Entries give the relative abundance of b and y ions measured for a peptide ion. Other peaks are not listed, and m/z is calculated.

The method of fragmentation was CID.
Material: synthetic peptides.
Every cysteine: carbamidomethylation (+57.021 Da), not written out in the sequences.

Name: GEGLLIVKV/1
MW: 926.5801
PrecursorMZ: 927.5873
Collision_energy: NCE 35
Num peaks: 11
345.2496 115 y3
357.1768 89 b4
458.3337 154 y4
470.2609 299 b5
571.4178 113 y5
583.3450 599 b6
682.4134 999 b7
684.5018 24 y6
741.5233 452 y7
810.5084 296 b8
870.5659 10 y8

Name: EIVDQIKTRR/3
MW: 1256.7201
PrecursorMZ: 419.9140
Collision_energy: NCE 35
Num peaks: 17
166.1137 26 y2(2+)
175.1190 608 y1
216.6375 597 y3(2+)
243.1339 999 b2
280.6850 697 y4(2+)
331.2201 50 y2
342.2024 599 b3
413.7371 128 b7(2+)
432.2677 151 y3
457.2293 244 b4
464.2609 78 b8(2+)
542.3115 480 b9(2+)
585.2878 44 b5
698.3719 38 b6
826.4669 2 b7
927.5146 3 b8
1015.6007 2 y8

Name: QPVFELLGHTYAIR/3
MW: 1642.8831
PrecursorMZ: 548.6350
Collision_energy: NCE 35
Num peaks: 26
175.1190 27 y1
180.1237 10 y3(2+)
226.1186 9 b2
288.2030 27 y2
312.1792 13 y5(2+)
325.1870 11 b3
359.2401 161 y3
380.7086 150 y6(2+)
409.2194 879 y7(2+)
465.7614 582 y8(2+)
472.2554 8 b4
522.3035 999 y4
586.8248 847 y10(2+)
601.2980 8 b5
623.3511 180 y5
660.3589 944 y11(2+)
709.8932 533 y12(2+)
714.3821 15 b6
758.4196 4 y13(2+)
760.4100 32 y6
817.4315 46 y7
827.4662 5 b7
884.4876 23 b8
930.5156 2 y8
1043.5996 4 y9
1285.6576 2 b11

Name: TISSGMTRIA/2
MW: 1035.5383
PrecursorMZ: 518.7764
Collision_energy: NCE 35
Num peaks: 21
203.1390 39 y2
215.1390 224 b2
296.1678 9 y5(2+)
302.1711 51 b3
359.2401 49 y3
368.1945 9 y7(2+)
389.2031 58 b4
411.7105 158 y8(2+)
417.7105 92 b8(2+)
446.2245 32 b5
460.2878 371 y4
468.2526 40 y9(2+)
474.2526 288 b9(2+)
577.2650 36 b6
591.3283 58 y5
648.3497 224 y6
678.3127 36 b7
735.3818 125 y7
822.4138 999 y8
834.4138 109 b8
947.4979 7 b9

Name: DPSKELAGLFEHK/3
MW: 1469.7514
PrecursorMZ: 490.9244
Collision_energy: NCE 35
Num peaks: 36
147.1128 36 y1
207.1108 7 y3(2+)
213.0870 132 b2
279.1319 25 b5(2+)
280.6450 223 y4(2+)
284.1717 175 y2
300.1190 90 b3
335.6740 43 b6(2+)
337.1870 184 y5(2+)
365.6978 404 y6(2+)
371.1925 199 b7(2+)
399.7032 129 b8(2+)
401.2163 241 y7(2+)
413.2143 199 y3
428.2140 53 b4
456.2453 202 b9(2+)
457.7584 185 y8(2+)
522.2797 148 y9(2+)
529.7795 79 b10(2+)
557.2566 74 b5
560.2827 999 y4
586.3271 261 y10(2+)
594.3008 42 b11(2+)
629.8431 739 y11(2+)
662.8303 383 b12(2+)
670.3406 221 b6
673.3668 100 y5
678.3695 91 y12(2+)
730.3882 454 y6
741.3777 198 b7
798.3992 362 b8
801.4254 79 y7
911.4833 129 b9
914.5094 9 y8
1043.5520 6 y9
1187.5942 11 b11

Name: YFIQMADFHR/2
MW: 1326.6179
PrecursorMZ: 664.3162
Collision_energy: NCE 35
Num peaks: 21
311.1390 494 b2
312.1779 136 y2
323.1588 3 y5(2+)
424.2231 124 b3
452.7083 64 y7(2+)
459.2463 317 y3
509.2504 695 y8(2+)
552.2817 105 b4
574.2732 382 y4
577.2604 31 b9(2+)
582.7845 159 y9(2+)
645.3104 716 y5
683.3221 95 b5
754.3593 75 b6
776.3508 999 y6
869.3862 99 b7
904.4094 839 y7
1016.4546 37 b8
1017.4935 492 y8
1153.5135 135 b9
1164.5619 14 y9

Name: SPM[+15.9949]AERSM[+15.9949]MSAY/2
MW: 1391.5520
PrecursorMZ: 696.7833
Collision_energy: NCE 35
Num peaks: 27
253.1183 65 y2
332.1275 11 b3
340.1503 59 y3
388.1738 11 b7(2+)
403.1646 30 b4
431.1833 7 y7(2+)
461.6915 88 b8(2+)
471.1908 72 y4
527.2117 143 b9(2+)
532.2072 169 b5
570.7277 317 b10(2+)
604.7408 35 y10(2+)
606.2463 999 b11(2+)
618.2262 26 y5
653.2672 223 y11(2+)
688.3083 99 b6
705.2582 20 y6
775.3403 52 b7
861.3593 91 y7
922.3757 170 b8
990.4019 76 y8
1053.4163 260 b9
1061.4391 96 y9
1140.4482 126 b10
1208.4745 38 y10
1211.4854 57 b11
1305.5272 1 y11